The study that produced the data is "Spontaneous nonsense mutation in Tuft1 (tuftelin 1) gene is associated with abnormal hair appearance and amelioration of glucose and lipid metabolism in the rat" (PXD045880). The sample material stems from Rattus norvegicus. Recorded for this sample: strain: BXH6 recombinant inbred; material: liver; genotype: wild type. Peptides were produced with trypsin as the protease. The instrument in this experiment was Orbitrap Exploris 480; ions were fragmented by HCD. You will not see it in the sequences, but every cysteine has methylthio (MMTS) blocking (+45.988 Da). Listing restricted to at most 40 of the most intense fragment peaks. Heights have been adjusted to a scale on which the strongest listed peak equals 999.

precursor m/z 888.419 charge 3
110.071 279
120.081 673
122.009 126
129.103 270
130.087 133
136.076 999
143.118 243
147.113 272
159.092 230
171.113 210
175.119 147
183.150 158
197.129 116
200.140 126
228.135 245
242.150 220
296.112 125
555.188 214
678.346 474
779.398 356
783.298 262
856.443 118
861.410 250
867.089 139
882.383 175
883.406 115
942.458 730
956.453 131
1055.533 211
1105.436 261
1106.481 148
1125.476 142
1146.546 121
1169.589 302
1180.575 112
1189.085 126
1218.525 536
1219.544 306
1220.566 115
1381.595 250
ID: VHLQFSEDCLYLNIYTPADFTK, 90%
Theoretical neutral mass: 2662.2447 Da
Share of listed intensity explained: 66%
Precursor neutral mass: 2662.235 Da
Residues whose order the peaks leave open: V1-D8, P17-T21
Assigned peaks: 136.076: Y immonium, 942.458: y8+, 120.081: F immonium, 1218.525: b10+, 678.346: y6+, 779.398: y7+, 1169.589: y10+, 110.071: H immonium, 147.113: y1+, 129.103: y1-H2O+, 1105.436: b9+, 861.410: b14++, 1381.595: b11+, 228.135: int LN, 242.150: int LQ, 1055.533: y9+, 130.087: y1-NH3+, 956.453: b8+, 200.140: int LN-CO